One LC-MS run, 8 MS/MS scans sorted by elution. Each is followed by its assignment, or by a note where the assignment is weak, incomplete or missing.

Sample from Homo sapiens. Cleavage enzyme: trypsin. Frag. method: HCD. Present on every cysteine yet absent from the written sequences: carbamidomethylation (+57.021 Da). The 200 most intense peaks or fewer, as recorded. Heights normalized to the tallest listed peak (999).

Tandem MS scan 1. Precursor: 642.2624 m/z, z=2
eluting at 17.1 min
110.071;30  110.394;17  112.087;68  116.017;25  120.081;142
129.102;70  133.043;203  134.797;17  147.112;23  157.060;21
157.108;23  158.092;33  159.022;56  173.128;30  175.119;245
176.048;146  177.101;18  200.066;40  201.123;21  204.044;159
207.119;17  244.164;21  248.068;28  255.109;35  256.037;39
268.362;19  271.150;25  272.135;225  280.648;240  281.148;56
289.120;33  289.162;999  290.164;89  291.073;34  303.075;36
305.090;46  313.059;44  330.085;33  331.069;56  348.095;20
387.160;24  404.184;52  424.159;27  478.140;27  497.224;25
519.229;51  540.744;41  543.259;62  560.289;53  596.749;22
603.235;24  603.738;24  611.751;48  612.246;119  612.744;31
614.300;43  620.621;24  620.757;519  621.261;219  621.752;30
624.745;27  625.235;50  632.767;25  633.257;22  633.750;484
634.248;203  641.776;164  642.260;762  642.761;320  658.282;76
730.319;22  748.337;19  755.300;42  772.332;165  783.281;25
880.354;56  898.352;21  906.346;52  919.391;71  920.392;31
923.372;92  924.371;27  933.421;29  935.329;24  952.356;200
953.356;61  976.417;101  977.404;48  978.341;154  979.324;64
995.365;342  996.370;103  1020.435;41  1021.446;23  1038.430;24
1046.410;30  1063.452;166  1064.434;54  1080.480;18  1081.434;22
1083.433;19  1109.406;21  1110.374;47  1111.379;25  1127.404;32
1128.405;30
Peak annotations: {"175.119": "y1", "289.162": "y2", "404.184": "y3", "560.289": "y4", "497.224": "y8 2+", "1080.480": "y9", "540.744": "y9 2+", "204.044": "b1", "291.073": "b2", "348.095": "b3", "995.365": "b8", "1109.406": "b9", "157.108": "y1-H2O", "158.092": "y1-NH3", "271.150": "y2-H2O", "272.135": "y2-NH3", "387.160": "y3-NH3", "543.259": "y4-NH3", "772.332": "y6-NH3", "976.417": "y8-NH3", "1063.452": "y9-NH3", "330.085": "b3-H2O", "978.341": "b8-NH3", "176.048": "a1", "633.257": "prec-H2O 2+", "633.750": "prec-NH3 2+", "642.260": "prec 2+", "112.087": "Imm-R-NH3", "120.081": "Imm-F", "133.043": "Imm-C(cam)", "290.164": "y2 13C", "634.248": "prec-NH3 2+ 13C", "642.761": "prec 2+ 13C", "996.370": "b8 13C"}
Proposed sequence: [Carbamyl]-CSGFNDRDNR 0.90
Molecular formula: C48H74N20O20S | Share of listed intensity explained: 59% | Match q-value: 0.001 | Protein: Uromodulin (UMOD, P07911)

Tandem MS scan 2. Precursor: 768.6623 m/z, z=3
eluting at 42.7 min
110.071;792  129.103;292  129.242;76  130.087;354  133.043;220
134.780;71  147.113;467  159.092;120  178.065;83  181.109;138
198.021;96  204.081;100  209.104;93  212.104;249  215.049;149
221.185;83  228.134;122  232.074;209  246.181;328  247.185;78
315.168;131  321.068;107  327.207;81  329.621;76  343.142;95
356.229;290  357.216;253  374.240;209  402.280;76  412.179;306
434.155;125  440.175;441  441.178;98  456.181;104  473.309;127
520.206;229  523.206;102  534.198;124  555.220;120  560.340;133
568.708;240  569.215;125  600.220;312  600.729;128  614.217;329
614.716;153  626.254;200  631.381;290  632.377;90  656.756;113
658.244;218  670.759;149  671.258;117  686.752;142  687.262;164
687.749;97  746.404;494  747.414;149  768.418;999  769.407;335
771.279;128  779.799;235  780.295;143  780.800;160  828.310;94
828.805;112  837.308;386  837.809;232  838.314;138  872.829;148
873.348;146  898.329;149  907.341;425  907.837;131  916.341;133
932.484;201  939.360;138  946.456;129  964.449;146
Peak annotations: {"147.113": "y1", "246.181": "y2", "374.240": "y3", "473.309": "y4", "560.340": "y5", "631.381": "y6", "746.404": "y7", "932.484": "y8", "232.074": "b2", "440.175": "b4", "658.244": "b5", "329.621": "b5 2+", "939.360": "b8", "686.752": "b11 2+", "779.799": "b12 2+", "837.308": "b13 2+", "872.829": "b14 2+", "916.341": "b15 2+", "129.103": "y1-H2O", "130.087": "y1-NH3", "356.229": "y3-H2O", "357.216": "y3-NH3", "828.310": "b13-H2O 2+", "907.341": "b15-H2O 2+", "204.081": "a2", "412.179": "a4", "181.109": "internal AH-CO", "209.104": "internal AH", "228.134": "internal VQ", "315.168": "internal SVQ", "321.068": "internal CC", "434.155": "internal CCL", "110.071": "Imm-H", "133.043": "Imm-C(cam)", "159.092": "Imm-W", "247.185": "y2 13C", "441.178": "b4 13C", "747.414": "y7 13C", "780.295": "b12 2+ 13C", "780.800": "b12 2+ 13C2", "828.805": "b13-H2O 2+ 13C", "837.809": "b13 2+ 13C", "838.314": "b13 2+ 13C2", "907.837": "b15-H2O 2+ 13C"}
Proposed sequence: ACAHW[Dioxidation]SGHCCLWDASVQVK 0.50 / ACAHWSGHCCLW[Dioxidation]DASVQVK 0.25
The site of the modification is ambiguous.

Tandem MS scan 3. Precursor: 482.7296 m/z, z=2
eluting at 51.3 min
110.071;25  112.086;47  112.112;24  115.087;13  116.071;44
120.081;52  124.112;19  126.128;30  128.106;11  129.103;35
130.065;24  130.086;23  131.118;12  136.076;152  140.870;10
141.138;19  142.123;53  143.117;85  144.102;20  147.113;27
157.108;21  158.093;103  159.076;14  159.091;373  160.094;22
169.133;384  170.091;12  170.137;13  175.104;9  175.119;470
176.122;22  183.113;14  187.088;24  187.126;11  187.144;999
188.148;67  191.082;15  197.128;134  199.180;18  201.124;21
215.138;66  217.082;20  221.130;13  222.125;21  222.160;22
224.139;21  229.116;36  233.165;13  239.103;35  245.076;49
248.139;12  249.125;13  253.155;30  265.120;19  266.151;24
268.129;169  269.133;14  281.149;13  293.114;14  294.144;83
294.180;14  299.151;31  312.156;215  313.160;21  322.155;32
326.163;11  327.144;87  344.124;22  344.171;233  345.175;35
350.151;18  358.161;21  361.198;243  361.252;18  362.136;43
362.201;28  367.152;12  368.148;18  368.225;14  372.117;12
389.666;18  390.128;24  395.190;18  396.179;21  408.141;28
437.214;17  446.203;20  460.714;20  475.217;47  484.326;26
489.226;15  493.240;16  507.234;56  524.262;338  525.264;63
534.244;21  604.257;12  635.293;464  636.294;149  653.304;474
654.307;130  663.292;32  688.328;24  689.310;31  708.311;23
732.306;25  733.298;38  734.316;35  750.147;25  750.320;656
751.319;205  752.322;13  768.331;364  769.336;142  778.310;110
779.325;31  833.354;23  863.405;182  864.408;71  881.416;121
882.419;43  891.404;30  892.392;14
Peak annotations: {"175.119": "y1", "361.198": "y2", "524.262": "y3", "653.304": "y4", "750.320": "y5", "863.405": "y6", "215.138": "b2", "312.156": "b3", "604.257": "b5", "157.108": "y1-H2O", "158.093": "y1-NH3", "344.171": "y2-NH3", "507.234": "y3-NH3", "635.293": "y4-H2O", "732.306": "y5-H2O", "733.298": "y5-NH3", "367.152": "y5-NH3 2+", "197.128": "b2-H2O", "294.144": "b3-H2O", "187.144": "a2", "265.120": "internal EY-CO", "293.114": "internal EY", "322.155": "internal YW-CO", "350.151": "internal YW", "372.117": "internal D[Dehydrated]EY-H2O", "390.128": "internal D[Dehydrated]EY", "112.086": "Imm-R-NH3", "136.076": "Imm-Y", "159.091": "Imm-W", "160.094": "Imm-W 13C", "176.122": "y1 13C", "188.148": "a2 13C", "313.160": "b3 13C", "345.175": "y2-NH3 13C", "362.201": "y2 13C", "525.264": "y3 13C", "636.294": "y4-H2O 13C", "654.307": "y4 13C", "751.319": "y5 13C", "752.322": "y5 13C2", "864.408": "y6 13C"}
Proposed sequence: TLD[Dehydrated]EYWR 0.85
Molecular formula: C45H61N11O13 | Share of listed intensity explained: 67% | Protein: Uromodulin (UMOD, P07911)

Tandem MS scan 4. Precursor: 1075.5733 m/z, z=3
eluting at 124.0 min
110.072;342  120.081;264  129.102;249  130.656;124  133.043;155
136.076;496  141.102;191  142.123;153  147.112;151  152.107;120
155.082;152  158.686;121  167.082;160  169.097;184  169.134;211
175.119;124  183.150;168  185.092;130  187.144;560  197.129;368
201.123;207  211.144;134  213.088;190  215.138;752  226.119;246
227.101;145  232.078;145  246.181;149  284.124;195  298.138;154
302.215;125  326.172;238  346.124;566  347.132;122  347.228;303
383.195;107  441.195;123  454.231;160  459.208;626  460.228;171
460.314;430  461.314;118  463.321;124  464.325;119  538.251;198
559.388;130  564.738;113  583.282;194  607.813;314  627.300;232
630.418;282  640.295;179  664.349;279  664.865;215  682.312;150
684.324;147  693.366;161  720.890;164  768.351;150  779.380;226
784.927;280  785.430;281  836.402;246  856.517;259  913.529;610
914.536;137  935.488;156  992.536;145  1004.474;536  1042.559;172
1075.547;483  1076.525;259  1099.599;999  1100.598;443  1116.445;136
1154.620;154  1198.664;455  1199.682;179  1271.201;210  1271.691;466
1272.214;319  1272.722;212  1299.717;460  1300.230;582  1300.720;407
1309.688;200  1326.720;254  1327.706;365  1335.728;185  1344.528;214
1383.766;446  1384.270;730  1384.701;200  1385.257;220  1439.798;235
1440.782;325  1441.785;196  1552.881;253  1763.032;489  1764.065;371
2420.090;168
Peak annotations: {"147.112": "y1", "246.181": "y2", "347.228": "y3", "460.314": "y4", "559.388": "y5", "630.418": "y6", "856.517": "y8", "913.529": "y9", "1042.559": "y10", "1099.599": "y11", "1198.664": "y12", "1326.720": "y13", "1439.798": "y14", "1552.881": "y15", "1763.032": "y17", "1271.201": "y24 2+", "1299.717": "y25 2+", "1383.766": "y27 2+", "215.138": "b2", "459.208": "b4", "627.300": "b6", "684.324": "b7", "129.102": "y1-H2O", "1309.688": "y13-NH3", "197.129": "b2-H2O", "326.172": "b3-H2O", "441.195": "b4-H2O", "538.251": "b5-H2O", "187.144": "a2", "141.102": "internal PA-CO", "155.082": "internal GP", "167.082": "internal PS-H2O", "169.097": "internal PA", "183.150": "internal PL-CO", "185.092": "internal PS", "201.123": "internal TV", "211.144": "internal PL", "213.088": "internal DP", "226.119": "internal PAG", "227.101": "internal PE", "284.124": "internal DPA", "298.138": "internal PEA", "346.124": "internal TED", "110.072": "Imm-H", "461.314": "y4 13C", "914.536": "y9 13C", "1100.598": "y11 13C", "1300.230": "y25 2+ 13C", "1384.270": "y27 2+ 13C"}
Proposed sequence: LTEDPAGPSQN[Deamidated]LTHPLLLQVGEGPEAVLTVK 0.70 / LTEDPAGPSQ[Deamidated]NLTHPLLLQVGEGPEAVLTVK 0.20
Protein: Inter-alpha-trypsin inhibitor heavy chain H5 (ITIH5, Q86UX2)

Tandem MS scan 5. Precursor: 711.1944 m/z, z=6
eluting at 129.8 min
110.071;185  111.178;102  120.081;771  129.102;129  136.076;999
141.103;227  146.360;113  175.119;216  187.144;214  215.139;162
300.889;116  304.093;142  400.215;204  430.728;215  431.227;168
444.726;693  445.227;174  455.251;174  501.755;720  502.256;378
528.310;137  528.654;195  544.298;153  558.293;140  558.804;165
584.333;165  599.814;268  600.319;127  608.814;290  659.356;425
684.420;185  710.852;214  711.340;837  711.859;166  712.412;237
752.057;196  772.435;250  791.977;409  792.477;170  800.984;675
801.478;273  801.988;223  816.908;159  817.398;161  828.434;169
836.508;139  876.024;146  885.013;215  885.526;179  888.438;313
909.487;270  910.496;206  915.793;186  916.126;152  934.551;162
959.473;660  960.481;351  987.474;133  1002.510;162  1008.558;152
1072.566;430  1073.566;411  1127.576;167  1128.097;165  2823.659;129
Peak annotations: {"175.119": "y1", "659.356": "y6", "772.435": "y7", "909.487": "y8", "455.251": "y8 2+", "1008.558": "y9", "1127.576": "y19 2+", "752.057": "y19 3+", "828.434": "y21 3+", "915.793": "y23 3+", "959.473": "y24 3+", "1002.510": "b9", "501.755": "b9 2+", "558.293": "b10 2+", "608.814": "b11 2+", "816.908": "b15 2+", "599.814": "b11-H2O 2+", "187.144": "internal IT-CO", "215.139": "internal IT", "110.071": "Imm-H", "120.081": "Imm-F", "136.076": "Imm-Y", "502.256": "b9 2+ 13C", "600.319": "b11-H2O 2+ 13C", "910.496": "y8 13C", "916.126": "y23 3+ 13C"}
Proposed sequence: RKPTGAFEN[Deamidated]ITLGMN[Deamidated]FTQDEVDRNLIQYVHLGQEGIR 0.70

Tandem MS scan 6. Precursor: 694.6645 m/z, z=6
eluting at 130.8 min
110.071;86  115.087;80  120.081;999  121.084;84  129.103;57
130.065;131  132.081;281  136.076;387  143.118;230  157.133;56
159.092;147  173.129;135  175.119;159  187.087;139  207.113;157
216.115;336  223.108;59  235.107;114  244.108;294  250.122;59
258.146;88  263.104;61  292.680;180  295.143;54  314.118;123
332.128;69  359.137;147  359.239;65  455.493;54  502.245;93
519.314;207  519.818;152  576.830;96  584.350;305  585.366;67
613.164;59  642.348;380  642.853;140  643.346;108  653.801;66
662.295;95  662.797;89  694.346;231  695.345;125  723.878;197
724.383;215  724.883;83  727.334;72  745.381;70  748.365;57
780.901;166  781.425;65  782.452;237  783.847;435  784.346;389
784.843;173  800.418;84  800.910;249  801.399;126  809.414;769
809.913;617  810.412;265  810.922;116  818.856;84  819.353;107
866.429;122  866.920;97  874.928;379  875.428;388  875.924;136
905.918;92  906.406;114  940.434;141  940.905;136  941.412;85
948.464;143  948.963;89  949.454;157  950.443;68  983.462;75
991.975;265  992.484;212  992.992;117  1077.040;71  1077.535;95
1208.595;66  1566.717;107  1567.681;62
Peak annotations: {"175.119": "y1", "359.239": "y3", "584.350": "y5", "292.680": "y5 2+", "782.452": "y7", "519.314": "y9 2+", "576.830": "y10 2+", "642.348": "y11 2+", "723.878": "y12 2+", "780.901": "y13 2+", "809.414": "y14 2+", "874.928": "y15 2+", "948.464": "y16 2+", "991.975": "y17 2+", "1077.040": "y19 2+", "866.429": "y23 3+", "244.108": "b2", "359.137": "b3", "783.847": "b14 2+", "906.406": "b25 3+", "800.418": "y14-H2O 2+", "800.910": "y14-NH3 2+", "983.462": "y17-NH3 2+", "940.905": "b17-NH3 2+", "216.115": "a2", "207.113": "internal SF-CO", "235.107": "internal SF", "258.146": "internal SIG", "263.104": "internal N[Deamidated]F", "314.118": "internal PM[Oxidation]S-H2O", "332.128": "internal PM[Oxidation]S", "502.245": "internal MDRV", "110.071": "Imm-H", "120.081": "Imm-F", "136.076": "Imm-Y", "159.092": "Imm-W", "121.084": "Imm-F 13C", "519.818": "y9 2+ 13C", "642.853": "y11 2+ 13C", "724.383": "y12 2+ 13C", "724.883": "y12 2+ 13C2", "784.346": "b14 2+ 13C", "784.843": "b14 2+ 13C2", "809.913": "y14 2+ 13C", "810.412": "y14 2+ 13C2", "875.428": "y15 2+ 13C", "875.924": "y15 2+ 13C2", "941.412": "b17-NH3 2+ 13C", "948.963": "y16 2+ 13C", "992.484": "y17 2+ 13C", "992.992": "y17 2+ 13C2", "1077.535": "y19 2+ 13C"}
Proposed sequence: GWN[Deamidated]FTGAHSGHLWNPM[Oxidation]SIGISFMGNYMDRVPTPQAIR 0.75 / GWNFTGAHSGHLWN[Deamidated]PM[Oxidation]SIGISFMGNYMDRVPTPQAIR 0.05 / GWN[Deamidated]FTGAHSGHLWNP[Oxidation]MSIGISFMGNYMDRVPTPQAIR 0.05
The site of the modification is ambiguous.
Protein: Peptidoglycan recognition protein 1 (PGLYRP1, O75594)

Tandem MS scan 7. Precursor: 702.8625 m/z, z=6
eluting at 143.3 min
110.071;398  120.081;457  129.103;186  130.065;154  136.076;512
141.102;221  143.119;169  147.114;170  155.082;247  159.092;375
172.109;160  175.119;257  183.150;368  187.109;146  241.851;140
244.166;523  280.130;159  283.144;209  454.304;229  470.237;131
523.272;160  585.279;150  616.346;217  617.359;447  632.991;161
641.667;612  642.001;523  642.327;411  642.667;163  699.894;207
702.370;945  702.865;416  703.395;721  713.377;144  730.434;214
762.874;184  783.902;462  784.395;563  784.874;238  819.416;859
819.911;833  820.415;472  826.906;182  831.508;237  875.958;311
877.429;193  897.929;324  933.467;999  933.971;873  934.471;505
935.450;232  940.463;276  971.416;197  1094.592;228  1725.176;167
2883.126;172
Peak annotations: {"147.114": "y1", "244.166": "y2", "454.304": "y4", "617.359": "y5", "826.906": "y14 2+", "940.463": "y16 2+", "1094.592": "b11", "616.346": "b12 2+", "783.902": "b15 2+", "819.416": "b16 2+", "875.958": "b17 2+", "933.467": "b18 2+", "129.103": "y1-H2O", "702.865": "prec 6+", "155.082": "internal GP", "110.071": "Imm-H", "120.081": "Imm-F", "136.076": "Imm-Y", "159.092": "Imm-W", "819.911": "b16 2+ 13C", "820.415": "b16 2+ 13C2", "933.971": "b18 2+ 13C", "934.471": "b18 2+ 13C2"}
Proposed sequence: IWARPSAIAAGHGDYALN[Deamidated]VTGPILNFFAGHYDTPYPLPK 0.90
Molecular formula: C199H287N49O53 | Share of listed intensity explained: 53% | Protein: Aminopeptidase N (ANPEP, P15144)

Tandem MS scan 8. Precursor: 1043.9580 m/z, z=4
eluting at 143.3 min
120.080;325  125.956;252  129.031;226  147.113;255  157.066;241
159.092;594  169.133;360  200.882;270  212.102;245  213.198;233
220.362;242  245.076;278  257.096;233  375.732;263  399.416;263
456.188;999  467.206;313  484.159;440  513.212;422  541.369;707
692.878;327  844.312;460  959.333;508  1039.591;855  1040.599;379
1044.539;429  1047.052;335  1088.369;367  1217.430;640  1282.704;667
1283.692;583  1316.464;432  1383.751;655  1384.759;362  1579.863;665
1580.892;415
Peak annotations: {"147.113": "y1", "541.369": "y5", "1039.591": "y10", "1282.704": "y12", "1383.751": "y13", "1579.863": "y15", "484.159": "b4", "844.312": "b7", "959.333": "b8", "1088.369": "b9", "1217.430": "b10", "1316.464": "b11", "212.102": "internal PN", "245.076": "internal DE", "456.188": "internal PGWD", "120.080": "Imm-F", "159.092": "Imm-W", "1040.599": "y10 13C", "1384.759": "y13 13C"}
Proposed sequence: GCHESCLDEEVEGQGFCSGPGWDPVTGWGT[Dehydrated]PNFPALLK 0.35